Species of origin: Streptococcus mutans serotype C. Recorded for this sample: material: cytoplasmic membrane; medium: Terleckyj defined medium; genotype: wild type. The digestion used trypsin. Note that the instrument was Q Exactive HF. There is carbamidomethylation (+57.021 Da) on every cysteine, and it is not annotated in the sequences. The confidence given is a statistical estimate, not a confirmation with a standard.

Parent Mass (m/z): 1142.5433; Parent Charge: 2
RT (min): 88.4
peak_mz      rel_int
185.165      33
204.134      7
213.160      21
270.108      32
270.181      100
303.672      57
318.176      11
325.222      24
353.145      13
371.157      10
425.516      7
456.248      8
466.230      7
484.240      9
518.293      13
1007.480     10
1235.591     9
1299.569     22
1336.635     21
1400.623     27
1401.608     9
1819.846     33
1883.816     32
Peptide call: VIGMPGDTITYENDM(+15.99)LSINGK
Assignment confidence: probable, 90%
Next best: n/a
Elemental formula: C97H158N24O35S2
Explained intensity: 59%
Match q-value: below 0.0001
Residues whose order the peaks leave open: V1-I2, M4-I9, T10-E12, N13-L16, S17-I18, G20-K21
Ions assigned: a2 185.165 | y2 204.134 | b2 213.160 | internal-PGD 270.108 | b3 270.181 | y3 318.176 | internal-PGDT 371.157 | internal-PGDTI 484.240 | y5 518.293 | y9 1007.480 | y11-64 1235.591 | y12-64 1336.635 | y12 1400.623